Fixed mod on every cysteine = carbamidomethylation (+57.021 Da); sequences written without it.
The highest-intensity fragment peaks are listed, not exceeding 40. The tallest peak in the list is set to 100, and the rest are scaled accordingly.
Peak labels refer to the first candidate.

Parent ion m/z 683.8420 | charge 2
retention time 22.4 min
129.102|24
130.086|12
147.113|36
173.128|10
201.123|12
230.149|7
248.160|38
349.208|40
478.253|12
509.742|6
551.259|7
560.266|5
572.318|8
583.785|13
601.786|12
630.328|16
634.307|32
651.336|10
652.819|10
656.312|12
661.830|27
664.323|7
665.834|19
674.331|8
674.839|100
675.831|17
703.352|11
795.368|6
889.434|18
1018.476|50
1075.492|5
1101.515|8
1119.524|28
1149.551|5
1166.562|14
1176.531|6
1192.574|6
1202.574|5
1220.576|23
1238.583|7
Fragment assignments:
y1+ +K 147.113
y2+ +T 248.160
y3+ +T 349.208
y4+ +E 478.253
y6+ +MW 795.368
y9+ +TNR 1166.562
y9++ 583.785
y10++ +T 634.307
b2+ +VT 201.123
b5+ +TNR 572.318
b6+ +M 703.352
b7+ +W 889.434
b8+ +E 1018.476
b8++ 509.742
b9+ +T 1119.524
b9++ 560.266
b10+ +T 1220.576
y1-H2O+ 129.102
y1-NH3+ 130.086
y2-H2O+ 230.149
b9-H2O+ 1101.515
b9-H2O++ 551.259
b10-H2O++ 601.786
a2+ 173.128
a10+ 1192.574
parent-H2O++ 674.839
Call: VTTNRMWETTK - 99%
PTMs: none; Theoretical neutral mass: 1365.6711 Da; Precursor mass error: -1.2 ppm; Intensity explained: 78%; Precursor neutral mass: 1365.669 Da; Residues the ladder does not order: T3-R5

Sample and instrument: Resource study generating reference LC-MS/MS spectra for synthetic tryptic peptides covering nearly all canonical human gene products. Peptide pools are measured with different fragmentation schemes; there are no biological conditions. Experimental condition: run type: standard. Fragmentation technique: HCD. Sample: chemically synthesised peptides.